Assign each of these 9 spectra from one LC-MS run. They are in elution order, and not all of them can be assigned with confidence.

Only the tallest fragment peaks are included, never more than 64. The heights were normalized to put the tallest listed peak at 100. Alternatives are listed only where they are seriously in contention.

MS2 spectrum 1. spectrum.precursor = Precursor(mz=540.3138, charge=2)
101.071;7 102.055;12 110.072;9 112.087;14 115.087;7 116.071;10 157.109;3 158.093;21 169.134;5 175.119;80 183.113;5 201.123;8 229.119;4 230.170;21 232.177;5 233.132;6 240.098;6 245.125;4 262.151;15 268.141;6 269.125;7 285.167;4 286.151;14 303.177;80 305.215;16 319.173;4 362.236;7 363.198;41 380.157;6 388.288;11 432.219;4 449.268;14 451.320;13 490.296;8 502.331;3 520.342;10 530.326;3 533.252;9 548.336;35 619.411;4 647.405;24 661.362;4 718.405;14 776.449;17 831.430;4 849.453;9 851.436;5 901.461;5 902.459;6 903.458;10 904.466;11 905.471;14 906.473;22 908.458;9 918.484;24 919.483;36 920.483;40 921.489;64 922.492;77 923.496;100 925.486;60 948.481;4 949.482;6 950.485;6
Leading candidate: (+304.21)-GSVVEQR isolated at M+1 - almost certain
Theoretical neutral mass: 1077.6103 Da
Matched intensity: 33%
Annotated peaks: 175.119: y1; 303.177: y2; 432.219: y3; 362.236: b1; 449.268: b2; 548.336: b3; 647.405: b4; 776.449: b5; 157.109: y1-H2O; 158.093: y1-NH3; 285.167: y2-H2O; 286.151: y2-NH3; 530.326: b3-H2O; 520.342: a3; 619.411: a4; 101.071: immonium Q; 102.055: immonium E; 112.087: immonium R-NH3; 305.215: whole tag

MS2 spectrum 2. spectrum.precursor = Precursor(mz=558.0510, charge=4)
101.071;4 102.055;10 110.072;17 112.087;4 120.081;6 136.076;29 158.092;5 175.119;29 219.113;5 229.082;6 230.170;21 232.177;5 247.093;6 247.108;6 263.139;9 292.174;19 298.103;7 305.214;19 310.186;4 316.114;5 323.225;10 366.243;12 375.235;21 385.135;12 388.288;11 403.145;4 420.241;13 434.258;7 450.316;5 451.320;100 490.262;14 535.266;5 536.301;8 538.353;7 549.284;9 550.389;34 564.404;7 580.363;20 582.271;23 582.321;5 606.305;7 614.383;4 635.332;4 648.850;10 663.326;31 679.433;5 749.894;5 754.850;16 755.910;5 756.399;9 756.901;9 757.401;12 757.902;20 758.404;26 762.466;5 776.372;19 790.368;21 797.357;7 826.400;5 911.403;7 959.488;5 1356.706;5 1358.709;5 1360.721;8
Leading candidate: (+304.21)-EGDGYERPNEGAVVK(+304.21) isolated at M+1 - almost certain
Theoretical neutral mass: 2227.1730 Da
Matched intensity: 36%
Annotated peaks: 451.320: y1; 550.389: y2; 434.258: b1; 606.305: b3; 663.326: b4; 754.850: b11^2; 790.368: b12^2; 635.332: a4; 102.055: immonium E; 112.087: immonium R-NH3; 136.076: immonium Y; 305.214: whole tag

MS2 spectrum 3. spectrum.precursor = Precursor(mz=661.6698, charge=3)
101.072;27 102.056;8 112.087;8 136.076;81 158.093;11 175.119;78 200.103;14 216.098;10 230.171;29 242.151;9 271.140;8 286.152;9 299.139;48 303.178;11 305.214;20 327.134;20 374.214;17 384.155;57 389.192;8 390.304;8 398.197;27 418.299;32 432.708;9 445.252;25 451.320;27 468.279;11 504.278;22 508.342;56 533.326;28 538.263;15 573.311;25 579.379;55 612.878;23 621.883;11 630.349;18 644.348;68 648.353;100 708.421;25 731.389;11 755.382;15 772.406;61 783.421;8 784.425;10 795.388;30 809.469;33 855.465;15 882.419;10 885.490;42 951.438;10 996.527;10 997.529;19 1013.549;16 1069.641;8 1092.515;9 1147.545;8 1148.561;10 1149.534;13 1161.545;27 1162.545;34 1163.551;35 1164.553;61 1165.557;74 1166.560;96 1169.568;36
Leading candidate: (+304.21)-IDDM(+15.99)SSQLQAQAAQR isolated at M+1 - almost certain
Theoretical neutral mass: 1980.9859 Da
Matched intensity: 40%
Annotated peaks: 175.119: y1; 303.178: y2; 374.214: y3; 445.252: y4; 573.311: y5; 644.348: y6; 772.406: y7; 885.490: y8; 1013.549: y9; 418.299: b1; 533.326: b2; 648.353: b3; 795.388: b4; 882.419: b5; 158.093: y1-NH3; 286.152: y2-NH3; 755.382: y7-NH3; 996.527: y9-NH3; 731.389: b4-CH4SO; 951.438: b6-H2O; 390.304: a1; 271.140: int(AQA); 101.072: immonium Q; 112.087: immonium R-NH3; 305.214: whole tag; 997.529: y9-NH3 iso1

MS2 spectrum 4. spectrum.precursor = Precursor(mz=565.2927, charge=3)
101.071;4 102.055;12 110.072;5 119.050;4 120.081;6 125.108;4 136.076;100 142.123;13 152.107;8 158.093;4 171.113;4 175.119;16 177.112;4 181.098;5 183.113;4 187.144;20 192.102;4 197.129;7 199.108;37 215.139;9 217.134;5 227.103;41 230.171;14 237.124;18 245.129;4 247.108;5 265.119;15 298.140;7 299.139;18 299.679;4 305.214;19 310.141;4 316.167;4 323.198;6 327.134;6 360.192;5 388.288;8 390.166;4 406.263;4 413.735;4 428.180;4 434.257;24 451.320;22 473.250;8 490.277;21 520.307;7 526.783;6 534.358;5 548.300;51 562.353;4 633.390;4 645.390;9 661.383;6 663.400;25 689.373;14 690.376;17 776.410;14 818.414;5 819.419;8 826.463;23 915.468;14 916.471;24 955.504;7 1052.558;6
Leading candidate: (+304.21)-ENIDPEAQPFAR isolated at M+3 - highly likely
Theoretical neutral mass: 1689.8647 Da
Matched intensity: 37%
Annotated peaks: 175.119: y1; 490.277: y4; 689.373: y6; 818.414: y7; 915.468: y8; 434.257: b1; 548.300: b2; 661.383: b3; 776.410: b4; 158.093: y1-NH3; 473.250: y4-NH3; 406.263: a1; 520.307: a2; 633.390: a3; 298.140: int(PEA); 316.167: int(PFA); 101.071: immonium Q; 102.055: immonium E; 120.081: immonium F; 305.214: whole tag; 690.376: y6 iso1; 819.419: y7 iso1; 916.471: y8 iso1

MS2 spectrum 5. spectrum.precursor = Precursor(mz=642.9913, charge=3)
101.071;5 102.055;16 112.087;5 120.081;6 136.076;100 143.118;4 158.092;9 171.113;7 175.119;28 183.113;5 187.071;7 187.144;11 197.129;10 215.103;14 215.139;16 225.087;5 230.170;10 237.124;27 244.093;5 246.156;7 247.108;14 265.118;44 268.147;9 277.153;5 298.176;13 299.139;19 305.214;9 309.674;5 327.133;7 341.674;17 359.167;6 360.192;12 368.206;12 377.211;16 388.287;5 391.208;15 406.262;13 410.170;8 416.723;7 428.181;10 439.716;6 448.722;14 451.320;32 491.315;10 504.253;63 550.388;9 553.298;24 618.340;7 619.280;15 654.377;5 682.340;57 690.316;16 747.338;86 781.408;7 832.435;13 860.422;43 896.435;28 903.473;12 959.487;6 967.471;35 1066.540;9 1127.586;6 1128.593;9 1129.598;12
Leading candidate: (+304.21)-TM(+15.99)EVDAVIGADGANSR isolated at M+1 - almost certain
Theoretical neutral mass: 1924.9485 Da
Matched intensity: 51%
Annotated peaks: 175.119: y1; 504.253: y5; 619.280: y6; 690.316: y7; 747.338: y8; 860.422: y9; 959.487: y10; 406.262: b1; 553.298: b2; 682.340: b3; 781.408: b4; 896.435: b5; 967.471: b6; 1066.540: b7; 158.092: y1-NH3; 359.167: y3-NH3; 618.340: b3-CH4SO; 832.435: b5-CH4SO; 903.473: b6-CH4SO; 143.118: int(AV-CO); 171.113: int(AV); 187.071: int(DA); 215.103: int(VD); 244.093: int(GAD); 102.055: immonium E; 112.087: immonium R-NH3; 305.214: whole tag

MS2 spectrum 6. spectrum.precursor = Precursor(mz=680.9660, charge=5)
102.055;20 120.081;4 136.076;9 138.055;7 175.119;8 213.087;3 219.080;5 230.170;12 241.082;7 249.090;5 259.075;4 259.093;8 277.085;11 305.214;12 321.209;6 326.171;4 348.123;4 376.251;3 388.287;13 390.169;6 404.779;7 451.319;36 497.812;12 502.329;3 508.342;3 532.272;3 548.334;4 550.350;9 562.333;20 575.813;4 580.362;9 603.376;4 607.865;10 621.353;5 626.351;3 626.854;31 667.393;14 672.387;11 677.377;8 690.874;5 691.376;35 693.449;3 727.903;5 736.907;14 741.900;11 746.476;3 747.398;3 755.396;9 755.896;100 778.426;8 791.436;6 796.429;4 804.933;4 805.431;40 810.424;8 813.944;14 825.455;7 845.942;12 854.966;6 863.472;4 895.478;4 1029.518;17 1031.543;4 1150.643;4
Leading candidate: (+304.21)-AK(+304.21)GEEEEEVVAM(+15.99)EEDK(+304.21)SEK(+304.21) isolated at M+2 - almost certain
Theoretical neutral mass: 3397.7917 Da
Matched intensity: 74%
Annotated peaks: 451.319: y1; 580.362: y2; 667.393: y3; 550.350: y4^2; 607.865: y5^2; 672.387: y6^2; 736.907: y7^2; 810.424: y8^2; 845.942: y9^2; 895.478: y10^2; 376.251: b1; 404.779: b2^2; 497.812: b4^2; 562.333: b5^2; 626.854: b6^2; 691.376: b7^2; 755.896: b8^2; 805.431: b9^2; 854.966: b10^2; 727.903: y7-H2O^2; 778.426: y8-CH4SO^2; 813.944: y9-CH4SO^2; 796.429: b9-H2O^2; 219.080: int(AM(+15.99)); 241.082: int(EE-H2O); 249.090: int(M(+15.99)E-CO); 259.075: int(M(+15.99)E-H2O); 259.093: int(EE); 277.085: int(M(+15.99)E); 348.123: int(AM(+15.99)E); 548.334: int(DK(+304.21)); 677.377: int(EDK(+304.21)); 102.055: immonium E; 305.214: whole tag

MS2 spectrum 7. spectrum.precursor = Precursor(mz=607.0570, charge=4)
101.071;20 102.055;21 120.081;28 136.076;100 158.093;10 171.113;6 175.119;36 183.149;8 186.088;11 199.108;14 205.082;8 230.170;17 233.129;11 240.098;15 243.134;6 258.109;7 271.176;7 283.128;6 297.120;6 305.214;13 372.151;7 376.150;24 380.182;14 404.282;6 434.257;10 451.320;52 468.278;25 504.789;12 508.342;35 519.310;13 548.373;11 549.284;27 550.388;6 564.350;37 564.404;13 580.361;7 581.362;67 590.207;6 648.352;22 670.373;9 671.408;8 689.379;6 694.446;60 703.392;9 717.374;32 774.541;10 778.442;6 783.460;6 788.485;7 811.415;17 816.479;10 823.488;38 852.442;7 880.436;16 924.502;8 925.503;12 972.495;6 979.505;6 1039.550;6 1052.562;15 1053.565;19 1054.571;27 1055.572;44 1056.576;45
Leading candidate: (+304.21)-EDPAYVPYDVN(+0.98)GEYGK(+304.21) - highly likely
Theoretical neutral mass: 2424.1982 Da
Matched intensity: 31%
Annotated peaks: 451.320: y1; 508.342: y2; 671.408: y3; 972.495: y6; 434.257: b1; 549.284: b2; 717.374: b4; 880.436: b5; 979.505: b6; 689.379: a4; 852.442: a5; 376.150: int(PYD); 102.055: immonium E; 136.076: immonium Y; 305.214: whole tag

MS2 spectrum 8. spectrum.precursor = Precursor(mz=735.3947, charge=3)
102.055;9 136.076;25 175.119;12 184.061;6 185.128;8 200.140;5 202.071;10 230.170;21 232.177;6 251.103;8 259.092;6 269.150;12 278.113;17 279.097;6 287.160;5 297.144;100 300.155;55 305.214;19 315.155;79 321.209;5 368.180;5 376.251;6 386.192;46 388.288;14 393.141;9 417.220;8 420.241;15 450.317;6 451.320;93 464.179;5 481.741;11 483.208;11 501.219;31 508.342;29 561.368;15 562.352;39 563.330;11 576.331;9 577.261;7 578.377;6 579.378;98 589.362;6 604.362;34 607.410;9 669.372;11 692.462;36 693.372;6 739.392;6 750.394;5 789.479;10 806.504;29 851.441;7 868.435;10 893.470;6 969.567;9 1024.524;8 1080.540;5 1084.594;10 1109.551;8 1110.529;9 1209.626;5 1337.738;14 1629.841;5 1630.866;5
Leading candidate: (+304.21)-ATSEGTEEVISDAVGK(+304.21) isolated at M+3 - more likely than not; (+304.21)-AEEDGVAC(+57.02)VEFIAGK(+304.21) isolated at M+1 - less likely
Different peptides fit this precursor.
Annotated peaks, taking the likeliest candidate: 451.320: y1; 508.342: y2; 607.410: y3; 376.251: b1; 693.372: b4; 750.394: b5; 851.441: b6; 102.055: immonium E; 305.214: whole tag

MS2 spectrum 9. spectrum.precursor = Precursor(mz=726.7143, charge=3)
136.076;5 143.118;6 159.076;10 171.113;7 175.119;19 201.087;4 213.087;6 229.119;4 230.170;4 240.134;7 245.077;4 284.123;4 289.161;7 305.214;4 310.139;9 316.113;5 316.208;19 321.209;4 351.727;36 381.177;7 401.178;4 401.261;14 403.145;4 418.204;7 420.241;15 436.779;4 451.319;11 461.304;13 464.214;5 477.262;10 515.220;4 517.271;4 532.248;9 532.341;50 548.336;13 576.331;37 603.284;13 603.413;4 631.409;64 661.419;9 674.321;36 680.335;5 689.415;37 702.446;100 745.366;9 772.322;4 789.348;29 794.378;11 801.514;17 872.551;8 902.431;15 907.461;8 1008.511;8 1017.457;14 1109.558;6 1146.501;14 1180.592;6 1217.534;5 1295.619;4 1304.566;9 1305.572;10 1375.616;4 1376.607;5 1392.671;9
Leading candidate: (+304.21)-GVAVAVASAEDIDAANNER isolated at M+2 - almost certain
Theoretical neutral mass: 2175.1092 Da
Matched intensity: 60%
Annotated peaks: 175.119: y1; 418.204: y3; 532.248: y4; 603.284: y5; 674.321: y6; 789.348: y7; 902.431: y8; 1017.457: y9; 1146.501: y10; 1217.534: y11; 1304.566: y12; 1375.616: y13; 461.304: b2; 532.341: b3; 631.409: b4; 702.446: b5; 801.514: b6; 872.551: b7; 401.178: y3-NH3; 515.220: y4-NH3; 772.322: y7-NH3; 603.413: a4; 143.118: int(VA-CO); 159.076: int(AS); 171.113: int(VA); 201.087: int(AE); 229.119: int(DI); 245.077: int(ED); 316.113: int(AED); 403.145: int(SAED); 305.214: whole tag; 1305.572: y12 iso1

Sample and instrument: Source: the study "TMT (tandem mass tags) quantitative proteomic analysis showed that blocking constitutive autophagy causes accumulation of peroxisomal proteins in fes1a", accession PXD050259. The specimen is from Arabidopsis thaliana. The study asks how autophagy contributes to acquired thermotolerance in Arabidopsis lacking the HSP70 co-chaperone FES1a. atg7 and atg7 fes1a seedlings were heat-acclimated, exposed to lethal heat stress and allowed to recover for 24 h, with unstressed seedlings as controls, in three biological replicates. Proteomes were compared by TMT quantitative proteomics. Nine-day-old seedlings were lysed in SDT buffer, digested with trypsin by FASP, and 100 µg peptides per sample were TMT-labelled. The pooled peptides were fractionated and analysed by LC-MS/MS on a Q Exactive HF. The sample: material: seedlings; medium: MS solid medium. Digestion: trypsin. Spectra were acquired by HCD fragmentation; the instrument was Q Exactive HF.